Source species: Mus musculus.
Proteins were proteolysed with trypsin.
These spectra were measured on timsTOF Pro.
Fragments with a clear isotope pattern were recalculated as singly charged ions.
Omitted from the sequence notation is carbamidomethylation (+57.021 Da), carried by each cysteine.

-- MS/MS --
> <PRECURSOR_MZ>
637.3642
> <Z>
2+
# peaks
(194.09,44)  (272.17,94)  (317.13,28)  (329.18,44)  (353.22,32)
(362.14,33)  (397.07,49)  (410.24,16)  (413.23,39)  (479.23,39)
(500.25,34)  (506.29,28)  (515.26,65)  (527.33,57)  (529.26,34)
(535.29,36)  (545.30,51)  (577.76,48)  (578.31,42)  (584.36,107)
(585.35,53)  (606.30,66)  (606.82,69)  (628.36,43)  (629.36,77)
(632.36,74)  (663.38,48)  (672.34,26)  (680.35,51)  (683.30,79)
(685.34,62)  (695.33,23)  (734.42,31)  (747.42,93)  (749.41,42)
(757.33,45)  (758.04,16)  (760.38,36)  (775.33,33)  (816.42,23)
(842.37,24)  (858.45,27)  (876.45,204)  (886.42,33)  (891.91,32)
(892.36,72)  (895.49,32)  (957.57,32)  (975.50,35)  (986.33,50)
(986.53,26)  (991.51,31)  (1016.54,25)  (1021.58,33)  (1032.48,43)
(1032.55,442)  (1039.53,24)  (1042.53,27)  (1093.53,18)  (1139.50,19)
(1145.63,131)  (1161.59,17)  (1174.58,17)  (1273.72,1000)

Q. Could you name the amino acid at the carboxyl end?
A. Arginine (R).

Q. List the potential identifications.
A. KLGVEYGPAAIR
Estimated probability: 0.99

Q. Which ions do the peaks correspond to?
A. b5 = 527.33, y6 = 584.36, parent-H2O++ = 628.36, b7 = 747.42, y8-H2O = 858.45, y8 = 876.45, b10 = 986.53, y10 = 1032.55, y11 = 1145.63

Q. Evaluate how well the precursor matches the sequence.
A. Since the calculated m/z is 637.3668, the error works out to -4.1 ppm.

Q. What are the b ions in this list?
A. b5, b7 and b10.